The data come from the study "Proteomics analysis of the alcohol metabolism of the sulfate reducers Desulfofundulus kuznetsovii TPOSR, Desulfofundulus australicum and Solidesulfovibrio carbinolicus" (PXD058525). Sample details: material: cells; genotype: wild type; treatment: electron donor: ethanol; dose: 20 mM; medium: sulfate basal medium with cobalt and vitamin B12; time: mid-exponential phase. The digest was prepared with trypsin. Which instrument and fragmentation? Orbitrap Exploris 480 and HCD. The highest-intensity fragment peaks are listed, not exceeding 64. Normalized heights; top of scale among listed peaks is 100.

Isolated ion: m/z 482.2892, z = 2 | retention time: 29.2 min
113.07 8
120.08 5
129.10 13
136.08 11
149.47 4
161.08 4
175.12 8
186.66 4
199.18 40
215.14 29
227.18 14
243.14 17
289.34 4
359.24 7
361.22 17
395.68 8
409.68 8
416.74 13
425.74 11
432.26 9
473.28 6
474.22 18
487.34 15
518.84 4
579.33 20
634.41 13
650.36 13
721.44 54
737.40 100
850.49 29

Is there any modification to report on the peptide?
No reportable modification.

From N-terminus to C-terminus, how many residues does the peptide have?
Residue count: 9.

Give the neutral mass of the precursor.
Computed: 962.564 Da. Method: (m/z − 1.00728) × 2.

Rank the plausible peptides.
1. LLSAFSLGR [99%]

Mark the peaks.
Imm-F = 120.08, y(1)+ = 175.12, a(2)+ = 199.18, b(2)+ = 227.18, y(8)-H2O++ = 416.74, y(8)++ = 425.74, y(4)+ = 432.26, p-H2O++ = 473.28, y(5)+ = 579.33, y(6)+ = 650.36, y(7)+ = 737.40, y(8)+ = 850.49

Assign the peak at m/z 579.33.
Ion: y(5)+. m/z: 579.33. Corresponds to the last 5 residues (FSLGR), charge 1+.